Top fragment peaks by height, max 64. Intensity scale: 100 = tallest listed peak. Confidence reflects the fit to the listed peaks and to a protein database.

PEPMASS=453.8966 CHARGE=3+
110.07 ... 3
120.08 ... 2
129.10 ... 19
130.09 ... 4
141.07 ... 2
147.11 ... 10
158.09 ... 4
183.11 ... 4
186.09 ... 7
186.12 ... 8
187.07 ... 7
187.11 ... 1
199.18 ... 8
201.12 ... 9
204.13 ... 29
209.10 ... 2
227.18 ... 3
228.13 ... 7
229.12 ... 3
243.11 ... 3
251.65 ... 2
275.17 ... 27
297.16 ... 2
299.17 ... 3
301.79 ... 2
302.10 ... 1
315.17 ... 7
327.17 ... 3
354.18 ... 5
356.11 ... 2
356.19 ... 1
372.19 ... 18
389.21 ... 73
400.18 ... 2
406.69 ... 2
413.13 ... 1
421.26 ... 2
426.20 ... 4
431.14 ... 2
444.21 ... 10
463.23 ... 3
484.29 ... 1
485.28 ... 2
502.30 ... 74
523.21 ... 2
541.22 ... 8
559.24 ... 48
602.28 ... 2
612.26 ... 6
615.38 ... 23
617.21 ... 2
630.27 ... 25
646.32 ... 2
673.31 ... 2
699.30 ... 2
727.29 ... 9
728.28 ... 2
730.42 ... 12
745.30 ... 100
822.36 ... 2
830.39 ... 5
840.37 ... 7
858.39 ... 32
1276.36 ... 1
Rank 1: KGEEDADLINAGK (prob. 99%)
PTMs: none
Monoisotopic mass: 1358.6678 Da
Bond coverage: 11 of 12
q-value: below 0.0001
Source protein: Succinyl-CoA:3-ketoacid-coenzyme A transferase (SMACR_05910, A0A8S8ZW97)
Measured neutral mass: 1358.668 Da
Explained peaks:
- 129.10: y1-H2O
- 130.09: y1-NH3
- 147.11: y1
- 158.09: internal NA-CO
- 186.09: internal NA
- 186.12: b2
- 187.07: internal GE
- 187.11: y2-NH3
- 199.18: internal LI-CO
- 201.12: internal DL-CO
- 204.13: y2
- 227.18: internal LI
- 228.13: internal IN
- 229.12: internal DL
- 243.11: internal NAG
- 251.65: y5++
- 275.17: y3
- 297.16: b3-H2O
- 299.17: internal INA
- 302.10: internal DAD
- 315.17: b3
- 356.19: internal INAG
- 372.19: y4-NH3
- 389.21: y4
- 426.20: b4-H2O
- 431.14: internal GEED
- 444.21: b4
- 485.28: y5-NH3
- 502.30: y5
- 541.22: b5-H2O
- 559.24: b5
- 602.28: a6
- 612.26: b6-H2O
- 615.38: y6
- 630.27: b6
- 727.29: b7-H2O
- 730.42: y7
- 745.30: b7
- 830.39: a8
- 840.37: b8-H2O
- 858.39: b8

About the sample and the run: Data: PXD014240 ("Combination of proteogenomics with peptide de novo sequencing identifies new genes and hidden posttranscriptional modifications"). Sample source (organism): Sordaria macrospora. Proteins were cut into peptides with trypsin.